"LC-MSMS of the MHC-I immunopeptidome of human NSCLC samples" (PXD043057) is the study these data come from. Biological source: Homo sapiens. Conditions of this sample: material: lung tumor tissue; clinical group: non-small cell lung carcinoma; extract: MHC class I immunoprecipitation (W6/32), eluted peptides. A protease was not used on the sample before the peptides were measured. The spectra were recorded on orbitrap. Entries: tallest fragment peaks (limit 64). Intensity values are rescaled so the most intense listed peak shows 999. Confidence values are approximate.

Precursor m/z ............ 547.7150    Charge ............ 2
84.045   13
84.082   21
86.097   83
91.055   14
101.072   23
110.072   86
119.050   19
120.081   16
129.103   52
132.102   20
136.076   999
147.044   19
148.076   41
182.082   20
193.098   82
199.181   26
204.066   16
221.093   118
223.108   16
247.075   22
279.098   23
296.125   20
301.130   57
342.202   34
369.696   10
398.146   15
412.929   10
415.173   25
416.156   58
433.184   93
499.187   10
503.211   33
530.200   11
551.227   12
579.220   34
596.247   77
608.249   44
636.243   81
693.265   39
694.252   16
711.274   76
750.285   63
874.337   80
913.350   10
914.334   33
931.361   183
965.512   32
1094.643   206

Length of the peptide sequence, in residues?
The peptide is 8 residues long.

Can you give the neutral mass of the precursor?
Taking the proton mass 1.00728 off the m/z and then multiplying by 2 gives 1093.415 Da.

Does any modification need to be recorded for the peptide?
None to report.

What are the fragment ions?
182.082: y1 +Y; 296.125: y2 +N; 433.184: y3 +H; 596.247: y4 +Y; 711.274: y5 +D; 874.337: y6 +Y; 931.361: y7 +G; 221.093: b2 +YG; 499.187: b4 +YD; 913.350: b7 +YHN; 279.098: y2-NH3; 415.173: y3-H2O; 416.156: y3-NH3; 579.220: y4-NH3; 693.265: y5-H2O; 694.252: y5-NH3; 914.334: y7-NH3; 193.098: a2; 301.130: YH internal; 530.200: DYHN internal; 110.072: immonium H; 136.076: immonium Y

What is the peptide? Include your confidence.
YGYDYHNY - 99%

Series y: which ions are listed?
y1, y2, y3, y4, y5, y6 and y7.

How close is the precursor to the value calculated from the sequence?
Error in ppm: +1.2 (calculated m/z 547.7143).